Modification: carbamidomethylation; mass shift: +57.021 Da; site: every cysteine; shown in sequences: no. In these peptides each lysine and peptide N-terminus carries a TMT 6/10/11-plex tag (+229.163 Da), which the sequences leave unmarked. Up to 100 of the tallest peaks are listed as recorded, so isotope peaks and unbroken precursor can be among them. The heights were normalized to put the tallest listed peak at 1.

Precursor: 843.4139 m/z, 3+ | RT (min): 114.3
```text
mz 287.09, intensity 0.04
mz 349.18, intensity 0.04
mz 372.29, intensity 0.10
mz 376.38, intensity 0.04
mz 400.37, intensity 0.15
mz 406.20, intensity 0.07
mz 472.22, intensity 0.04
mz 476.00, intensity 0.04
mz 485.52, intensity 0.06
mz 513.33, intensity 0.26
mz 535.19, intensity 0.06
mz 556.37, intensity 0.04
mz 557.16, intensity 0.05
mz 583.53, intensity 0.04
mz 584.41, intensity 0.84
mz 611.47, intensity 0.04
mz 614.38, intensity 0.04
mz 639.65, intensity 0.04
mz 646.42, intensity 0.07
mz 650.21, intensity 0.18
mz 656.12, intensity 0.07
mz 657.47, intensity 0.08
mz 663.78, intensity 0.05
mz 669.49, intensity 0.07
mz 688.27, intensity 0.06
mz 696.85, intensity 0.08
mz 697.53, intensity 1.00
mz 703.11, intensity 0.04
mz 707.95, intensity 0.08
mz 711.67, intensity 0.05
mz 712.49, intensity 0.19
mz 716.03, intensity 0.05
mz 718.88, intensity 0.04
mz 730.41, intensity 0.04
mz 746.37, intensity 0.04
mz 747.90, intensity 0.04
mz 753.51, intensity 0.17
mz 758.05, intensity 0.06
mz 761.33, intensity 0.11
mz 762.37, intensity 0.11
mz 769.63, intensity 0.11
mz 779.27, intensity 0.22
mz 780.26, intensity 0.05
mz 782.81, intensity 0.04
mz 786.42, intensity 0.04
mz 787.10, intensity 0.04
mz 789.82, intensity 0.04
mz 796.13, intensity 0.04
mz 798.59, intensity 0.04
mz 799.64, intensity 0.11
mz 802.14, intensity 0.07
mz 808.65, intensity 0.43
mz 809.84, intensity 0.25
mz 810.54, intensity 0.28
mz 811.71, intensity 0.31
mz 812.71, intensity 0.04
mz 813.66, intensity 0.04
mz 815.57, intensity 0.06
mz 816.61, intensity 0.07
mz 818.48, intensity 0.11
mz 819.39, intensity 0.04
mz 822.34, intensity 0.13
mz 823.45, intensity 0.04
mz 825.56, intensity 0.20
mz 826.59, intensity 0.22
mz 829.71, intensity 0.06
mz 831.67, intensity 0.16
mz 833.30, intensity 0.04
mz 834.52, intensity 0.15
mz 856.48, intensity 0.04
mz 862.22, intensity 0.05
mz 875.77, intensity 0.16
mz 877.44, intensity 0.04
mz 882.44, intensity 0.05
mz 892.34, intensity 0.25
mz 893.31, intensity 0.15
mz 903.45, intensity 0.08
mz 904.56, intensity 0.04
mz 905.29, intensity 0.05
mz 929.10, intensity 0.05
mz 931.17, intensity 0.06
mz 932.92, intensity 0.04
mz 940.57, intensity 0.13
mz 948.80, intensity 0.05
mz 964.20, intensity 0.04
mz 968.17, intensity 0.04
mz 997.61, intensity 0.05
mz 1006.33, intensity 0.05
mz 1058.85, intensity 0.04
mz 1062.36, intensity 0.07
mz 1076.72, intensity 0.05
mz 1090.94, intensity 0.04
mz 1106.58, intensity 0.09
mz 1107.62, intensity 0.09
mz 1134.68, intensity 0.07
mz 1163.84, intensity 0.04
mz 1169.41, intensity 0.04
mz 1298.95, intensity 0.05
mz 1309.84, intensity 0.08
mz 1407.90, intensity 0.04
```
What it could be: {"ELSGTSVDGSM(ox)ITLLEDEGSSR": "90%"}
Calculated mass: 2527.2162 Da | Share of listed intensity explained: 18% | Bonds covered: 10 of 21 | Protein: RRM domain-containing protein (PAPYR_5114, A0ABQ8UIK3) | Species: Paratrimastix pyriformis | Measured neutral mass: 2527.220 Da | Residues whose order the peaks leave open: E1-L2, S3-V7, D8-I12, S20-R22
Annotated peaks: 349.18 y3; 406.20 y4; 535.19 y5; 650.21 y6; 779.27 y7; 892.34 y8; 1106.58 y10; 472.22 b2; 903.45 b7; 762.37 b13^2; 875.77 b15^2; 761.33 y7-H2O; 786.42 b6-H2O; 753.51 b13-H2O^2; 780.26 y7 13C; 893.31 y8 13C; 904.56 b7 13C

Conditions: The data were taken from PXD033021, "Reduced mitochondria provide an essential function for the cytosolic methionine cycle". Biological source: Paratrimastix pyriformis. Recorded for this sample: material: cells; tmt channels: differential centrifugation subcellular fractions (LOPIT). Proteins were subjected to digestion with trypsin. Instrument and fragmentation method: Orbitrap Fusion, CID. Fragment m/z values are accurate only to about 0.5.